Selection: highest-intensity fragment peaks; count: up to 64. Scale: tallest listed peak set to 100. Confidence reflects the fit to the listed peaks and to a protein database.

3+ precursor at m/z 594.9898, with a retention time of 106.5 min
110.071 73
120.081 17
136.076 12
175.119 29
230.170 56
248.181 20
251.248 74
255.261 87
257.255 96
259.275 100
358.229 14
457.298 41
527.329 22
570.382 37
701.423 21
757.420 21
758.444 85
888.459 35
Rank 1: (tmt)-GAVIMGHMETPVVGR (0.50); (tmt)-GAVIMGHMDTPIVGR (0.50)
The fragments do not clearly separate these candidates.
Peaks accounted for (top candidate):
175.119: y1
527.329: y5
757.420: y7
888.459: y8
358.229: b2
457.298: b3
570.382: b4
701.423: b5
758.444: b6
110.071: imm. H
230.170: whole tag

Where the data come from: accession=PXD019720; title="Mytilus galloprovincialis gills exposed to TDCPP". The sample comes from Mytilus galloprovincialis. Sample conditions: run type: fraction series; material: gills; mixed conditions: control, solvent control (acetone) and TDCPP 10 µg/L at 7 and 28 days; extract: high pH reversed-phase peptide fraction; fraction: fraction 6. Protein cleavage by trypsin. Measured on LTQ Orbitrap Elite.